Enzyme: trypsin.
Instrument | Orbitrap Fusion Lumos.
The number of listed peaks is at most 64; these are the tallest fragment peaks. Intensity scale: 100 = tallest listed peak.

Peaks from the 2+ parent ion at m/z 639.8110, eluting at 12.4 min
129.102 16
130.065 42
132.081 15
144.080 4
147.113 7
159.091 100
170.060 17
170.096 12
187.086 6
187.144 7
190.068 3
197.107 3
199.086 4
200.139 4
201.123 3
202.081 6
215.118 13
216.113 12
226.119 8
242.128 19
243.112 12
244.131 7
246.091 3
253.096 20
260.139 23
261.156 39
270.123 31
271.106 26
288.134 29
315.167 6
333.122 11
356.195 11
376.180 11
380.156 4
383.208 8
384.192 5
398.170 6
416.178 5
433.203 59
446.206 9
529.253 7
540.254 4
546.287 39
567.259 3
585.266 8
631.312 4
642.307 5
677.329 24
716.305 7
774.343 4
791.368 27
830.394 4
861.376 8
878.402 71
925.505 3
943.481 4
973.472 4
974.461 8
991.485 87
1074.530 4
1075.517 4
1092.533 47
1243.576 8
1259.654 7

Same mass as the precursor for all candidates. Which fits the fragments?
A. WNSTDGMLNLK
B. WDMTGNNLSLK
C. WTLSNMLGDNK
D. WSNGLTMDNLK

C, sequence WTLSNMLGDNK. Matched b and y ion counts: 2 for A, 2 for B, 11 for C and 2 for D.

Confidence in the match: confident
What each peak is: Imm-W 159.091; y_9 991.485; y_8 878.402; y_4 433.203; y_10 1092.533; y_2 261.156; y_5 546.287; b_2-H2O 270.123; b_2 288.134; y_7 791.368; y_6 677.329; a_2 260.139; y_1-H2O 129.102; y_3 376.180; int(SNM) 333.122; int(LSNM) 446.206; b_3-H2O 383.208; y_9-NH3 974.461; b_5-NH3 585.266; y_8-NH3 861.376; b_6-NH3 716.305; y_1 147.113; y_2-NH3 244.131; int(SN) 202.081; int(LSN) 315.167; y_4-NH3 416.178; y_7-NH3 774.343; y_9-H2O 973.472; y_10-H2O 1074.530; y_10-NH3 1075.517; int(LS) 201.123; int(NM) 246.091